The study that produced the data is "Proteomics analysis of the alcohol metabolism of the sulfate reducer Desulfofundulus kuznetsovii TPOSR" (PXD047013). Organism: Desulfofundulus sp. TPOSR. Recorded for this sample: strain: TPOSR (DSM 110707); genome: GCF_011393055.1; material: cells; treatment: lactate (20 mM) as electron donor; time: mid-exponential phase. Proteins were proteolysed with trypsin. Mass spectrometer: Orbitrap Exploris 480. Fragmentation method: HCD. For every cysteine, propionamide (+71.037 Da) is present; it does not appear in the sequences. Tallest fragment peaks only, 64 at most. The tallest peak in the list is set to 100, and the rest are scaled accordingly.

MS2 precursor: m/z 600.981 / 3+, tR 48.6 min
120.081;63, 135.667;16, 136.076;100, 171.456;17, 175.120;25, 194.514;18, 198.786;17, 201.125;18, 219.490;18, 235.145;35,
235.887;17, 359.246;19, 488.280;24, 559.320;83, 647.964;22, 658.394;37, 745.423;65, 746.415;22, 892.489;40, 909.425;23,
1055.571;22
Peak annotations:
175.120 y1 +R
359.246 y3 +AL
488.280 y4 +E
559.320 y5 +A
658.394 y6 +V
745.423 y7 +S
892.489 y8 +F
1055.571 y9 +Y
909.425 b8
235.145 a2
201.125 internal-SL
120.081 immonium F
136.076 immonium Y
Candidate sequences:
1. YVSLPDAYFSVAEALR | 0.99
Modified residues: none | Chemical formula: C84H125N19O25 | Matched intensity: 79% | Neutral mass: 1799.921 Da